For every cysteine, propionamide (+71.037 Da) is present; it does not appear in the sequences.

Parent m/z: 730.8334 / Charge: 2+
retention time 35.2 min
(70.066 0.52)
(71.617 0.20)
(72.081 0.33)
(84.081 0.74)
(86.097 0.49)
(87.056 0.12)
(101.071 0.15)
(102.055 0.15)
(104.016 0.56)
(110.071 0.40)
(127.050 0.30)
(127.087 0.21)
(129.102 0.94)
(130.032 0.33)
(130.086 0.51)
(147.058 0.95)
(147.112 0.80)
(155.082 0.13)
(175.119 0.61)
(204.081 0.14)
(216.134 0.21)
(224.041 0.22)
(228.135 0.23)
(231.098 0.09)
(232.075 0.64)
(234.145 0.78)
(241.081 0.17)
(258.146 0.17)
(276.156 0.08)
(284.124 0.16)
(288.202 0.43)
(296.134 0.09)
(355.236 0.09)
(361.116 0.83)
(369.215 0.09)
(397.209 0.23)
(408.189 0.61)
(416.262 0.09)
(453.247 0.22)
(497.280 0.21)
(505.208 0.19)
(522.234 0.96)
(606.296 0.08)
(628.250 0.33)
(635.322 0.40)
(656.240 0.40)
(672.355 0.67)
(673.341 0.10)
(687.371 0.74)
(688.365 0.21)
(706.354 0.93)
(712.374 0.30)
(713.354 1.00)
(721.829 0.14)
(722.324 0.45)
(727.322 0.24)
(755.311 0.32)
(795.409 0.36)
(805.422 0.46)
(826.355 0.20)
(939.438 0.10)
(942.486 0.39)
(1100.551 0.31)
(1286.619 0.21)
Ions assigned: y4 at 522.234; a1 at 147.058; y1-H2O at 129.102; y6 at 706.354; b3 at 361.116; y1 at 147.112; y2 at 234.145; imm(K-NH3) at 84.081; b2 at 232.075; y3 at 408.189; y1-NH3 at 130.086; imm(L/I) at 86.097; y7 at 805.422; precursor-NH3(2+) at 722.324; b6 at 656.240; y5 at 635.322; imm(H) at 110.071; y8 at 942.486; imm(V) at 72.081; a6 at 628.250; b7 at 755.311; y10 at 1100.551; a7 at 727.322; int. IN at 228.135; y12 at 1286.619; y2-H2O at 216.134; b8 at 826.355; y4-NH3 at 505.208; imm(E) at 102.055; precursor-H2O(2+) at 721.829; a2 at 204.081; imm(N) at 87.056; b9 at 939.438; int. TGH at 296.134; int. ET at 231.098; y11-H2O(2+) at 606.296
Matches:
1. CGETGHVAINCSK, almost certain, 99%
Molecular formula: C58H97N19O21S2
Share of listed intensity explained: 64%
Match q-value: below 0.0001
Measured neutral mass: 1459.652 Da
Order taken from the database: T4-G5

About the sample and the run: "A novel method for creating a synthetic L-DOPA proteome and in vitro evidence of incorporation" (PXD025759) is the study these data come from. Taxon: Homo sapiens. Sample conditions: strain: SH-SY5Y; material: cell lysate tryptic digest (pooled, untreated cells); treatment: none (unconverted control digest); dose: none. For digestion, trypsin was used. What were the spectra measured on? Q Exactive.